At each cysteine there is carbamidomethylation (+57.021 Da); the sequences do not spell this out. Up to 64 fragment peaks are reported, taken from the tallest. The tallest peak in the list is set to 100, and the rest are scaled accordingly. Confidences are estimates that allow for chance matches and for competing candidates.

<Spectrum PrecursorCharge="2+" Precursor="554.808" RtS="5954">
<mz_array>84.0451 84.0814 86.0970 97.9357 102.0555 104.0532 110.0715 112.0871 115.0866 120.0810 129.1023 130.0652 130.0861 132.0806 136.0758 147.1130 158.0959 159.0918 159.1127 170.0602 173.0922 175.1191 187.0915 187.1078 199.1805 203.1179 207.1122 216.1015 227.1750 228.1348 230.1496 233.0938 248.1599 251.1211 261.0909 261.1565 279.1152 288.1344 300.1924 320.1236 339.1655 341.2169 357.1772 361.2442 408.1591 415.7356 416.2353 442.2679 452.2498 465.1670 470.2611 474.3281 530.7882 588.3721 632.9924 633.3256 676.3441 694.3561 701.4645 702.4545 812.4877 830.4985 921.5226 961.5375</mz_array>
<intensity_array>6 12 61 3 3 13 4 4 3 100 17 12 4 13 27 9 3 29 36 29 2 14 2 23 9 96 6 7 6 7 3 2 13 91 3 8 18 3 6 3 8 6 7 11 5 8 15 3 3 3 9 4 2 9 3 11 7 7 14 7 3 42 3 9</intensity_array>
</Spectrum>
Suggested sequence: FMEINLLTK
Estimated probability: 99%
Modified residues: none | Monoisotopic mass: 1107.5998 Da | Share of listed intensity explained: 54% | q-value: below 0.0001 | Source protein: Prefoldin subunit 3 (NEMVEDRAFT_v1g176056, A7T0Y5) | Position in protein: 58-66 | Taxon: Nematostella vectensis
Identified fragments:
| m/z | ion |
|---|---|
| 147.1130 | y1+ |
| 248.1599 | y2+ |
| 361.2442 | y3+ |
| 474.3281 | y4+ |
| 588.3721 | y5+ |
| 830.4985 | y7+ |
| 961.5375 | y8+ |
| 279.1152 | b2+ |
| 408.1591 | b3+ |
| 129.1023 | y1-H2O+ |
| 130.0861 | y1-NH3+ |
| 230.1496 | y2-H2O+ |
| 812.4877 | y7-H2O+ |
| 251.1211 | a2+ |
| 199.1805 | internal LL-CO |
| 227.1750 | internal LL |
| 228.1348 | internal IN |
| 233.0938 | internal ME-CO |
| 261.0909 | internal ME |
| 339.1655 | internal EIN-H2O |
| 341.2169 | internal INL |
| 357.1772 | internal EIN |
| 442.2679 | internal NLLT |
| 470.2611 | internal EINL |
| 84.0451 | immonium E-H2O |
| 84.0814 | immonium K-NH3 |
| 86.0970 | immonium L/I |
| 102.0555 | immonium E |
| 104.0532 | immonium M |
| 120.0810 | immonium F |

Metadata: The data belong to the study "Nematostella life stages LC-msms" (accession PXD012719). Organism(s): Nematostella vectensis. The study compares proteomes, especially toxin abundances, across life stages of the sea anemone Nematostella vectensis. Unfertilized eggs (4 replicates) were re-run separately from other stages to avoid carry-over of abundant adult toxins, and one adult female sample was re-run for comparability with the earlier dataset. Digestion protease: trypsin. Fragmentation: HCD; instrument: Q Exactive.